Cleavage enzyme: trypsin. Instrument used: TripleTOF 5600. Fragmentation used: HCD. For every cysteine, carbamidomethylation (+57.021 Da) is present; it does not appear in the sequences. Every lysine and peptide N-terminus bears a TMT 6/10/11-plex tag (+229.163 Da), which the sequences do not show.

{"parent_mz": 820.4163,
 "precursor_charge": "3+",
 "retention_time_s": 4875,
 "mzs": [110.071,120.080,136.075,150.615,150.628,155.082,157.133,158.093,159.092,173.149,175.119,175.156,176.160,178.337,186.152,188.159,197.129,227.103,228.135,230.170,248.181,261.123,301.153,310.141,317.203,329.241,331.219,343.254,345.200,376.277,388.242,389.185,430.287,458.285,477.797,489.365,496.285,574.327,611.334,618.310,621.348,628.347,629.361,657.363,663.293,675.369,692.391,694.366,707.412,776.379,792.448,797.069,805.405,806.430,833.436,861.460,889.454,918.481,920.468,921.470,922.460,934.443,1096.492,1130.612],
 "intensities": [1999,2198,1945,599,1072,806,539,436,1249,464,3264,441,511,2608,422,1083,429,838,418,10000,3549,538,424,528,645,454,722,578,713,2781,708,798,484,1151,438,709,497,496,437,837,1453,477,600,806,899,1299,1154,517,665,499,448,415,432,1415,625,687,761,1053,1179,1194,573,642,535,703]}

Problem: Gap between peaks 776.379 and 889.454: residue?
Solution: The residue mass of leucine or isoleucine (L/I) is 113.084, which matches the gap of 113.075.

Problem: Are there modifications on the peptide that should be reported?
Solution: Modifications to report: none.

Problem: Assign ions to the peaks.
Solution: 175.119 y1; 663.293 y5; 776.379 y6; 889.454 y7; 1130.612 y10; 388.242 b2; 574.327 b3; 675.369 b4; 861.460 b5; 918.481 b6; 158.093 y1-NH3; 934.443 y17-H2O²⁺; 657.363 b4-H2O; 159.092 immonium W; 230.170 tag ion

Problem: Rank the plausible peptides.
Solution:
- ASWTWGPEGQGAILLVNCDR - very high
Another precursor seems to contribute: DLYANNVLSGGTTMYPGIADR, charge 3, m/z 819.75; its peaks: 458.285 b2; 621.348 b3; 628.347 y6; 692.391 b4; 806.430 b5